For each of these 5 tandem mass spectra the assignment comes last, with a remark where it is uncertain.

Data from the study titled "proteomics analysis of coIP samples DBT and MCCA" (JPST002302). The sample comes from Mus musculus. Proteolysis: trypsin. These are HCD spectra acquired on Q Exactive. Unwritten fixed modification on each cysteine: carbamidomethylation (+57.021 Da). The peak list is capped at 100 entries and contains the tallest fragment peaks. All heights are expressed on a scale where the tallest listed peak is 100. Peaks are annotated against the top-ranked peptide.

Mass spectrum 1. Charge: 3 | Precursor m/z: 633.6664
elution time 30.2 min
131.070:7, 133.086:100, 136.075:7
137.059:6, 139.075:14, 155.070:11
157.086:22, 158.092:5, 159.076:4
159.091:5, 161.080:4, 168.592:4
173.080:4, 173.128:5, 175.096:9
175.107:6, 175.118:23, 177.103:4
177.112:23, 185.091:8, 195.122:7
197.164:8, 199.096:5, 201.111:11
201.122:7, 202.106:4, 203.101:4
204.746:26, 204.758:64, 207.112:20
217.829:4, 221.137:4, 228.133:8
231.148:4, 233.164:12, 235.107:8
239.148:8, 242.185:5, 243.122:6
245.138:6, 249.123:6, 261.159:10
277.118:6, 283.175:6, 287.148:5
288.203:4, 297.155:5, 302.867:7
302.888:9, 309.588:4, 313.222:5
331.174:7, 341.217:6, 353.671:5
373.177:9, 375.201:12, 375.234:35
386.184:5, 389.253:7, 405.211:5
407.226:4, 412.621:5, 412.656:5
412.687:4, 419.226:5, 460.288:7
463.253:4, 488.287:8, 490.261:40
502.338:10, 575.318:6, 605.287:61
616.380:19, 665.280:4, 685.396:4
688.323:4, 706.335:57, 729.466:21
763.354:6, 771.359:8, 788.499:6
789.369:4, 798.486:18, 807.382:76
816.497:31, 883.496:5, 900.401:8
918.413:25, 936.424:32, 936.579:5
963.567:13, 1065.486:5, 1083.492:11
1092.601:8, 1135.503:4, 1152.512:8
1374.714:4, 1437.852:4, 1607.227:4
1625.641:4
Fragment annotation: 175.118 -> y(1), 288.203 -> y(2), 375.234 -> y(3), 490.261 -> y(4), 605.287 -> y(5), 706.335 -> y(6), 353.671 -> y(6)++, 807.382 -> y(7), 936.424 -> y(8), 1083.492 -> y(9), 242.185 -> b(2), 389.253 -> b(3), 502.338 -> b(4), 616.380 -> b(6), 729.466 -> b(7), 816.497 -> b(8), 963.567 -> b(9), 1092.601 -> b(10), 158.092 -> y(1)-NH3, 688.323 -> y(6)-H2O, 789.369 -> y(7)-H2O, 918.413 -> y(8)-H2O, 1065.486 -> y(9)-H2O, 1152.512 -> y(10)-H2O, 798.486 -> b(8)-H2O, 788.499 -> a(8), 173.128 -> LS-CO internal, 175.107 -> TT-CO internal, 185.091 -> TT-H2O internal, 201.122 -> LS internal, 203.101 -> TT internal, 207.112 -> SF-CO internal, 228.133 -> IGG internal, 233.164 -> LF-CO internal, 235.107 -> SF internal, 249.123 -> FE-CO internal, 261.159 -> LF internal, 277.118 -> FE internal, 341.217 -> IGGL internal, 375.201 -> FIGG internal, 405.211 -> GLSF internal
Candidate: KLFIGGLSFETTDDSLR, 0.99
Precursor mass error: -0.6 ppm; Cleavages seen: 14 of 16; Precursor neutral mass: 1897.977 Da

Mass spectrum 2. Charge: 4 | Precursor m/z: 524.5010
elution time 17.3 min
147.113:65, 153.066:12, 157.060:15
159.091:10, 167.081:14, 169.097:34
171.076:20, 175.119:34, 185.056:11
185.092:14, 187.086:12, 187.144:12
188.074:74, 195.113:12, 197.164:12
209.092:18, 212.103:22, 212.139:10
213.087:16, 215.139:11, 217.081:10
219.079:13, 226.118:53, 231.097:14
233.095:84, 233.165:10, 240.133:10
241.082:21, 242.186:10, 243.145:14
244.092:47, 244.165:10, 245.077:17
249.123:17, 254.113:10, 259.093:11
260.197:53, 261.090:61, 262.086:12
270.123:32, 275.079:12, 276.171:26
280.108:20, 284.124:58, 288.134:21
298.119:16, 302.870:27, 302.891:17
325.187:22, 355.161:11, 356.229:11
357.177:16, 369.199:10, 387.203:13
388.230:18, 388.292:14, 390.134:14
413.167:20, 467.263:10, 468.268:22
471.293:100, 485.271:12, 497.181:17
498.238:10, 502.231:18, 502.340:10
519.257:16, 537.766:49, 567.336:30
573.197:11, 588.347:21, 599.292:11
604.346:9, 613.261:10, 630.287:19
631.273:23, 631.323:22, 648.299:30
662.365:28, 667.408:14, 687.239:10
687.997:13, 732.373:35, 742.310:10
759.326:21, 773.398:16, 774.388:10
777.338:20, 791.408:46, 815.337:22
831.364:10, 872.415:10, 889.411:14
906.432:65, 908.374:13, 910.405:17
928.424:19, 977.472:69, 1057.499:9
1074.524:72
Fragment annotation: 147.113 -> y(1), 260.197 -> y(2), 388.292 -> y(3), 502.340 -> y(4), 662.365 -> y(5), 791.408 -> y(6), 906.432 -> y(7), 977.472 -> y(8), 1074.524 -> y(9), 537.766 -> y(9)++, 261.090 -> b(2), 390.134 -> b(3), 908.374 -> b(7), 242.186 -> y(2)-H2O, 773.398 -> y(6)-H2O, 774.388 -> y(6)-NH3, 387.203 -> y(6)-H2O++, 889.411 -> y(7)-NH3, 1057.499 -> y(9)-NH3, 502.231 -> b(8)-H2O++, 233.095 -> a(2), 284.124 -> PAD internal, 356.229 -> NKL internal, 357.177 -> DQL internal, 413.167 -> PADE internal, 485.271 -> KDQL internal, 519.257 -> FKDQ internal, 573.197 -> PADEC internal, 687.239 -> PADECN internal
Candidate: MEEFKDQLPADECNKLK, 0.99
Precursor mass error: -0.6 ppm; Cleavages seen: 12 of 16; Precursor neutral mass: 2093.975 Da

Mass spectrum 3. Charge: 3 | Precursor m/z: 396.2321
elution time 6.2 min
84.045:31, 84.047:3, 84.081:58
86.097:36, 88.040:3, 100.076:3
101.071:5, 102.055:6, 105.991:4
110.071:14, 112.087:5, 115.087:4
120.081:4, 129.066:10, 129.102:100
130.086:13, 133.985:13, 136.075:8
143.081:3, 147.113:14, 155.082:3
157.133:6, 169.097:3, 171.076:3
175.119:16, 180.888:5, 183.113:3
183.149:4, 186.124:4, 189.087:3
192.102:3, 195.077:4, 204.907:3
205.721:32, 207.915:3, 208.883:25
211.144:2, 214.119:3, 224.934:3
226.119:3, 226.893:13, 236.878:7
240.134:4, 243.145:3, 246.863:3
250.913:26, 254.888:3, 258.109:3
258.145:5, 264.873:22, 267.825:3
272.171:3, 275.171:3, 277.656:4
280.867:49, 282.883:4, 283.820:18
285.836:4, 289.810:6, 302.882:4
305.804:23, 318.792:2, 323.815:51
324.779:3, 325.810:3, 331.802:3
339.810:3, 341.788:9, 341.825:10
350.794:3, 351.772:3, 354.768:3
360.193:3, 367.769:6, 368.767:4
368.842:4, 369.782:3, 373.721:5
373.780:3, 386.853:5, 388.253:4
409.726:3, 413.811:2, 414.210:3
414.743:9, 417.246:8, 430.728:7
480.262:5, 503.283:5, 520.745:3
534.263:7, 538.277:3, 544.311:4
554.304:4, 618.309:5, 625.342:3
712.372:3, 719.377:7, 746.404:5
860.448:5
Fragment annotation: 147.113 -> y(1), 275.171 -> y(2), 388.253 -> y(3), 503.283 -> y(4), 618.309 -> y(5), 746.404 -> y(6), 860.448 -> y(7), 430.728 -> y(7)++, 480.262 -> y(8)++, 544.311 -> y(9)++, 129.102 -> y(1)-H2O, 130.086 -> y(1)-NH3, 258.145 -> y(2)-NH3, 211.144 -> b(2)-NH3, 84.045 -> imm(Q-NH3), 84.081 -> imm(K-NH3), 86.097 -> imm(L/I), 88.040 -> imm(D), 101.071 -> imm(Q)
Candidate: VKVNKDDIQK, 0.90
Precursor mass error: +2.3 ppm; Cleavages seen: 9 of 9; Precursor neutral mass: 1185.674 Da

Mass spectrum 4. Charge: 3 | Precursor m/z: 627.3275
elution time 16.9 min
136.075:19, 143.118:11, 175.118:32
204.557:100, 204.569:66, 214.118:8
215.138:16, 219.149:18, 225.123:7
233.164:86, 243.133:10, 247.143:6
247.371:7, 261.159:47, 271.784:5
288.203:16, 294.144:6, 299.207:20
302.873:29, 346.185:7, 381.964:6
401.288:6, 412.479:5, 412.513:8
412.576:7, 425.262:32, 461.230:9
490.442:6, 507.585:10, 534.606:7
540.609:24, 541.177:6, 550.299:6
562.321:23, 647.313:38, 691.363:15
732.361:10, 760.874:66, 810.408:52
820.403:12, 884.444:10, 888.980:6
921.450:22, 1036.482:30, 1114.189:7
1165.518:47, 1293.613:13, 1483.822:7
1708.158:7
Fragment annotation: 175.118 -> y(1), 288.203 -> y(2), 425.262 -> y(3), 562.321 -> y(4), 691.363 -> y(5), 346.185 -> y(5)++, 820.403 -> y(6), 921.450 -> y(7), 461.230 -> y(7)++, 1036.482 -> y(8), 1165.518 -> y(9), 1293.613 -> y(10), 647.313 -> y(10)++, 732.361 -> y(12)++, 760.874 -> y(13)++, 507.585 -> y(13)+++, 810.408 -> y(14)++, 540.609 -> y(14)+++, 261.159 -> b(2), 233.164 -> a(2), 214.118 -> VGG internal, 219.149 -> FV-CO internal, 247.143 -> FV internal, 299.207 -> GIK internal
Candidate: IFVGGIKEDTEEHHLR, 0.50; or LFVGGIKEDTEEHHLR, 0.50
Precursor neutral mass: 1878.961 Da

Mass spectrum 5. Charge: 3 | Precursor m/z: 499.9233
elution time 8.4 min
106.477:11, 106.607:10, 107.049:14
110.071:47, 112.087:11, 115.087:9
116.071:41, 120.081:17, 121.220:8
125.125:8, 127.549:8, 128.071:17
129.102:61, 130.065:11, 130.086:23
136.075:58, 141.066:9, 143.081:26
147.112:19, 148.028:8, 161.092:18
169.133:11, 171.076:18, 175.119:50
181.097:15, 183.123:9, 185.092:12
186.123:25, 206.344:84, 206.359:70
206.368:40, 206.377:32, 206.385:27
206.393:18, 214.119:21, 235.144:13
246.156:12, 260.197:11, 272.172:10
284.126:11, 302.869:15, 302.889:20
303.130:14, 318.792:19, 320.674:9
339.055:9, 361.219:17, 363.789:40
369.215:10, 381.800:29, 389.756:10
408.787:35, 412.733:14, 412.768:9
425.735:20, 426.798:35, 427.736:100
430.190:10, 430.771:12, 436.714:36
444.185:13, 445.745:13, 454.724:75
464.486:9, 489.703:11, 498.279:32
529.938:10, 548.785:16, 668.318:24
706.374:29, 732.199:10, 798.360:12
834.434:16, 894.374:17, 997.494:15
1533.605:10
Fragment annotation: 175.119 -> y(1), 361.219 -> y(3), 498.279 -> y(4), 706.374 -> y(6), 834.434 -> y(7), 997.494 -> y(8), 548.785 -> y(9)++, 303.130 -> b(3), 171.076 -> b(2)-H2O, 161.092 -> a(2), 110.071 -> imm(H), 112.087 -> imm(R-NH3), 136.075 -> imm(Y)
Candidate: STNVVYQAHHVSR, 0.98
Precursor mass error: -0.2 ppm; Cleavages seen: 8 of 12; Precursor neutral mass: 1496.748 Da